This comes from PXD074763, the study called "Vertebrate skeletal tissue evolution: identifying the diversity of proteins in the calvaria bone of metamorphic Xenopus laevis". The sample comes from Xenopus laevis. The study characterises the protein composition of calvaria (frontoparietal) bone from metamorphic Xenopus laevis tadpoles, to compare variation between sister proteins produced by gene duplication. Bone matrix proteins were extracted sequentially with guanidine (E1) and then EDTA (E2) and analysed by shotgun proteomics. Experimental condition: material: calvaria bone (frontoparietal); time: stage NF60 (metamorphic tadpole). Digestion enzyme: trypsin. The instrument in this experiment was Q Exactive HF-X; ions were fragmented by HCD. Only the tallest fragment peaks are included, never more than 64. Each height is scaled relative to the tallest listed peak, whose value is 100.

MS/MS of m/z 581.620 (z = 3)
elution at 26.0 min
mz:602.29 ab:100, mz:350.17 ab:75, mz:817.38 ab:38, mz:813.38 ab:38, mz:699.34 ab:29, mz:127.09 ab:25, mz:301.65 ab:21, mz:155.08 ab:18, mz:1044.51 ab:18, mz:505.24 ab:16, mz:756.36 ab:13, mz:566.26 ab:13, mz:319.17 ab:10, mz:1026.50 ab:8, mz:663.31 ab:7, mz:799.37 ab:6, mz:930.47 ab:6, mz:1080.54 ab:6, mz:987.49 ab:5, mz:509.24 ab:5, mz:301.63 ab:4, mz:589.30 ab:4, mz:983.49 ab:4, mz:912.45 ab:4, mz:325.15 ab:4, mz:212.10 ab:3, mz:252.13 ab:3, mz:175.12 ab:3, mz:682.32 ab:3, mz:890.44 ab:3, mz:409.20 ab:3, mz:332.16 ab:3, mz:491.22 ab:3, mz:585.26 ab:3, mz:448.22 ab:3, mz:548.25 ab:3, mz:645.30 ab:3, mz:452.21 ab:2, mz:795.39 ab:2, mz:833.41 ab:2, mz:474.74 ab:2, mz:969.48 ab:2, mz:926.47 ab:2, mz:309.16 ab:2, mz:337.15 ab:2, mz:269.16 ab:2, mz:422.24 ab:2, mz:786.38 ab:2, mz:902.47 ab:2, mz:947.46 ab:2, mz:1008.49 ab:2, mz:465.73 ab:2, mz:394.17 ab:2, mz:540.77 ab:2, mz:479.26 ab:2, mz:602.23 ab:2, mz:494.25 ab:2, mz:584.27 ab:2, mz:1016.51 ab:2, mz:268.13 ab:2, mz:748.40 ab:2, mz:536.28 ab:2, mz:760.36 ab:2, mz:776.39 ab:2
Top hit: GPP[+15.9949]GPSGPPGLGGPPGESGR, 70%
Neutral mass: 1741.838 Da
Fragment matches: y1+ 175.12, y3+ 319.17, y4+ 448.22, y5+ 505.24, y6+ 602.29, y6++ 301.65, y7+ 699.34, y7++ 350.17, y8+ 756.36, y9+ 813.38, y10+ 926.47, y11+ 983.49, y12+ 1080.54, y12++ 540.77, y13++ 589.30, b2+ 155.08, b3+ 268.13, b4+ 325.15, b6+ 509.24, b7+ 566.26, b8+ 663.31, b9+ 760.36, b10+ 817.38, b11+ 930.47, b12+ 987.49, b13+ 1044.51, y6-H2O+ 584.27, y6-NH3+ 585.26, y7-NH3+ 682.32, y18-NH3++ 786.38, b6-H2O+ 491.22, b7-H2O+ 548.25, b8-H2O+ 645.30, b10-H2O+ 799.37, b11-H2O+ 912.45, b12-H2O+ 969.48, b13-H2O+ 1026.50, a2+ 127.09, a11+ 902.47, a13+ 1016.51, internal-GGP 212.10, internal-GPP 252.13, internal-GPPG 309.16, internal-PPGLG 422.24, internal-PP[+15.9949]GPS 452.21, internal-PPGLGG 479.26